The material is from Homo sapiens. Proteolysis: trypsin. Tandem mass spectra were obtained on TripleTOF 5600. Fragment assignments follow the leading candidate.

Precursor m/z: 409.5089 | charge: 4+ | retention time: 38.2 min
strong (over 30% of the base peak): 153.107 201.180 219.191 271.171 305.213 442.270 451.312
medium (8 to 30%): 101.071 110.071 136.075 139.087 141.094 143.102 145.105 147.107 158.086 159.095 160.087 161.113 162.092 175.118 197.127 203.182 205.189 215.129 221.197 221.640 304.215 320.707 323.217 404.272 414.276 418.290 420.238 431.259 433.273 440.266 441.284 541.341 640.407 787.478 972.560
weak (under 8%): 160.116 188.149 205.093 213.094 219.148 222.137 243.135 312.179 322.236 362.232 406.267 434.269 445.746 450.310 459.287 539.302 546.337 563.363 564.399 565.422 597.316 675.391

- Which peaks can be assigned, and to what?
  - 451.312: y1+ +K(+304.21)
- 564.399: y2+ +I
- 442.270: b1+ +(+304.21)-H
- 221.640: b1++
- 541.341: b2+ +V
- 271.171: b2++
- 640.407: b3+ +V
- 320.707: b3++
- 787.478: b4+ +F
- 972.560: b6+ +GQ
- 414.276: a1+
- 101.071: imm. Q
- 110.071: imm. H
- 305.213: intact tag

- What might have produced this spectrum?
    (+304.21)-HVVFGQVIK(+304.21), probability 0.99

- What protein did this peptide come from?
  Peptidyl-prolyl cis-trans isomerase D (PPID, Q08752), residues 146 to 154.

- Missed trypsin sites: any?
  No.

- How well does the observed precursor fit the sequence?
  The theoretical m/z is 409.5105, which gives an error of -3.9 ppm.